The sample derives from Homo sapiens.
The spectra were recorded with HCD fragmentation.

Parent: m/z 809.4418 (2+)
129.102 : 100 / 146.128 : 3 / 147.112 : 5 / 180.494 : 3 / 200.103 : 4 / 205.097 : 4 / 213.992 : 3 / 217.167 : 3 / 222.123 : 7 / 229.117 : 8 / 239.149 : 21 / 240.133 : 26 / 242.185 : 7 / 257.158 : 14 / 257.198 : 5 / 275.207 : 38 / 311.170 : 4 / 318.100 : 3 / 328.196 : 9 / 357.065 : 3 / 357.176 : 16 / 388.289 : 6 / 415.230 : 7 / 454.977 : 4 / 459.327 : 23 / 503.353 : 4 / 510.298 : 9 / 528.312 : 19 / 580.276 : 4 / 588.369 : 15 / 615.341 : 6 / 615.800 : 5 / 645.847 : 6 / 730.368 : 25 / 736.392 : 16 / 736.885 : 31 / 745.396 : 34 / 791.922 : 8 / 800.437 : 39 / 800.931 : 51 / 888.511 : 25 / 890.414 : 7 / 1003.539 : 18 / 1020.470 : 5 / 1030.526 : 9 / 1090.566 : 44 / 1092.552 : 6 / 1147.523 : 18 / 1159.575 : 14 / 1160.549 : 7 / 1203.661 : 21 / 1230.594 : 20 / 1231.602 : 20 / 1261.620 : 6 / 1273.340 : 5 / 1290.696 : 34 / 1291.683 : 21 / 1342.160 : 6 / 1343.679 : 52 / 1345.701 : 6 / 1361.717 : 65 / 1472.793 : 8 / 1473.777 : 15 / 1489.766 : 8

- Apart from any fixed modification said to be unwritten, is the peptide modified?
  No, none to report.

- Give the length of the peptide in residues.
  15 residues in total.

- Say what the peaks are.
  129.102 y1-H2O, 147.112 y1, 200.103 int QA, 229.117 int VE, 239.149 b2-H2O, 240.133 b2-NH3, 242.185 int LK, 257.158 b2, 257.198 y2-H2O, 275.207 y2, 311.170 b3-NH3, 328.196 b3, 357.176 b7-NH3++, 388.289 y3, 415.230 b4, 459.327 y4, 510.298 b5-H2O, 528.312 b5, 580.276 b11++, 588.369 y5, 615.341 b6, 615.800 b12++, 645.847 y12++, 730.368 b7, 736.392 b14++, 736.885 y14-NH3++, 745.396 y14++, 800.437 precursor-H2O++, 800.931 precursor-NH3++, 888.511 y8, 1003.539 y9, 1030.526 b10, 1090.566 y10, 1159.575 b11, 1203.661 y11, 1230.594 b12, 1231.602 b12 iso1, 1290.696 y12, 1343.679 b13, 1361.717 y13, 1489.766 y14

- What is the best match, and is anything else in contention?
  KQASLSDSNVEALKK, very high